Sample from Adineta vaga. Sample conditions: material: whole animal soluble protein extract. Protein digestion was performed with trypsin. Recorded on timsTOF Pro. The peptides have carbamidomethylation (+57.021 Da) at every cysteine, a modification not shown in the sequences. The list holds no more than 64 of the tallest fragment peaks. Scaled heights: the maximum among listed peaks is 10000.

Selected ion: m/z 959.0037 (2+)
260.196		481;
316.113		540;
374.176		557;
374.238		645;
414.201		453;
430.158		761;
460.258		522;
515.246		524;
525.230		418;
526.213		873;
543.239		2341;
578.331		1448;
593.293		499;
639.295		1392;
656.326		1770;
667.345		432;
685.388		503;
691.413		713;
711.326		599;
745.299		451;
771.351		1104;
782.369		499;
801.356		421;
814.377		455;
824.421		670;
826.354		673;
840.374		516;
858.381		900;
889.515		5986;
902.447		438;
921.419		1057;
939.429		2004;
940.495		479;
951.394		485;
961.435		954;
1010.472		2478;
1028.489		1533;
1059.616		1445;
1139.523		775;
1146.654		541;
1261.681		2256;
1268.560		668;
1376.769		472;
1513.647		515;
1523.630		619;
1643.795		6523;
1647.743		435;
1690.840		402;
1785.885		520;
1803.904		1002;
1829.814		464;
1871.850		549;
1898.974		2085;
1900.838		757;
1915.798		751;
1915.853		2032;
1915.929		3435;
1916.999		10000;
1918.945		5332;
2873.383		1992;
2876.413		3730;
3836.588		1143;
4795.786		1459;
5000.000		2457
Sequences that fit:
* INGEEIDSVAPTLGFNIK | 99%
Formula: C85H137N21O29; Monoisotopic mass: 1915.9891 Da; Precursor mass error: +1.9 ppm; Share of listed intensity explained: 48%; Measured neutral mass: 1915.993 Da; Residues whose order the peaks leave open: N2-E4, V9-A10, P11-T12, G14-F15, I17-K18
Annotation: 260.196 y(2); 316.113 internal GEE; 374.238 y(3); 414.201 b(4); 430.158 internal NGEE; 515.246 a(5); 525.230 b(5)-H2O; 526.213 b(5)-NH3; 543.239 b(5); 578.331 y(5); 639.295 b(6)-NH3; 656.326 b(6); 691.413 y(6); 771.351 b(7); 840.374 b(8)-H2O; 858.381 b(8); 889.515 y(8); 902.447 y(17)^2; 939.429 b(9)-H2O; 1010.472 b(10)-H2O; 1028.489 b(10); 1059.616 y(10); 1146.654 y(11); 1261.681 y(12); 1785.885 y(17)-H2O; 1803.904 y(17); 1916.999 parent